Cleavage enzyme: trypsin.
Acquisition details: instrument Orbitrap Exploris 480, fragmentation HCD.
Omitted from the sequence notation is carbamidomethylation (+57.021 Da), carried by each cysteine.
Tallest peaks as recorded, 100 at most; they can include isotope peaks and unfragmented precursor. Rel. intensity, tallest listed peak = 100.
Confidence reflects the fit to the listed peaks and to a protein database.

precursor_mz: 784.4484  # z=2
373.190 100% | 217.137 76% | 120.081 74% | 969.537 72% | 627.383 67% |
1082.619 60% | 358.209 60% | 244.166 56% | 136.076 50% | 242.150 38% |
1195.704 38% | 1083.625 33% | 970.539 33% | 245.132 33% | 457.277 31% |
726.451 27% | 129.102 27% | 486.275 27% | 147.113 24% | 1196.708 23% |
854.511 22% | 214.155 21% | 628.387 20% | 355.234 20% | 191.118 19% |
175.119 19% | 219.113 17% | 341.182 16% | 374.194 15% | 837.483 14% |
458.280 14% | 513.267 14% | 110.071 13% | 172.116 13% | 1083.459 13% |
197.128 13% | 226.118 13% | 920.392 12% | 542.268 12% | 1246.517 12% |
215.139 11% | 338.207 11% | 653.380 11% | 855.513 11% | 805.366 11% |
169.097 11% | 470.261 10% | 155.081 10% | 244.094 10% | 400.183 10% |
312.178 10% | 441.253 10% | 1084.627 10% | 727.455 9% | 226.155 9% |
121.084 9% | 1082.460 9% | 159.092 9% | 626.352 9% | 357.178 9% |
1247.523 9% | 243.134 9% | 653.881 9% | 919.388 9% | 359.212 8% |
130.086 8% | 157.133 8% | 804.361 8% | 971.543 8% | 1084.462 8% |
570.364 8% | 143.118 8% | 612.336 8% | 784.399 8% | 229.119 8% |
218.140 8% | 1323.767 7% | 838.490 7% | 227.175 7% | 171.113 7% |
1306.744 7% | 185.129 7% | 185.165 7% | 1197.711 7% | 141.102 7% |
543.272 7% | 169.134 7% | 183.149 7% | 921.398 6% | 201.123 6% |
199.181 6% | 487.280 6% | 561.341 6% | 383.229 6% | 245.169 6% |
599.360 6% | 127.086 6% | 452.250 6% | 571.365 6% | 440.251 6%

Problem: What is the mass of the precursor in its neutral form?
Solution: 1566.882 Da, obtained as 2 × (m/z − 1.00728).

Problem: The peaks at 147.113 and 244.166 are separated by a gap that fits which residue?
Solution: A residue mass of 97.053, that of proline (P), matches the observed gap of 97.053.

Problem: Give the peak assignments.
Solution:
129.102,y1-H2O+
130.086,y1-NH3+
143.118,GI-CO internal
147.113,y1+
171.113,GI internal
199.181,LL-CO internal
201.123,LD-CO internal
214.155,LQ-CO internal
217.137,a2+
218.140,a2+ M+1
226.155,y2-H2O+
227.175,LL internal
229.119,LD internal
242.150,LQ internal
244.094,DQ internal
244.166,y2+
245.132,b2+
245.169,y2+ M+1
341.182,y3-NH3+
355.234,LQL internal
357.178,LDQ internal
358.209,y3+
359.212,y3+ M+1
373.190,b3+
374.194,b3+ M+1
400.183,DQVG internal
440.251,y4-NH3+
457.277,y4+
458.280,a4+
470.261,QLLD internal
486.275,b4+
487.280,b4+ M+1
570.364,y5+
571.365,a5+
599.360,b5+
627.383,y6+
628.387,y6+ M+1
653.380,y12-H2O++
653.881,y12-H2O++ M+1
726.451,y7+
727.455,y7+ M+1
837.483,y8-NH3+
838.490,y8-NH3+ M+1
854.511,y8+
855.513,y8+ M+1
969.537,y9+
970.539,y9+ M+1
971.543,y9+ M+2
1082.619,y10+
1083.625,y10+ M+1
1084.627,y10+ M+2
1195.704,y11+
1196.708,y11+ M+1
1197.711,y11+ M+2
1323.767,y12+

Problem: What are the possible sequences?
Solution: MLQLLDQVGIVNPK
How sure: high
Alternatives: none found
Probably co-isolated: FAIGPAIDNGFYYDFDTEHR [z=3] - y1+ 175.119, b2+ 219.113, y2+ 312.178, y4+ 542.268, y6+ 804.361, y7+ 919.388, y8+ 1082.460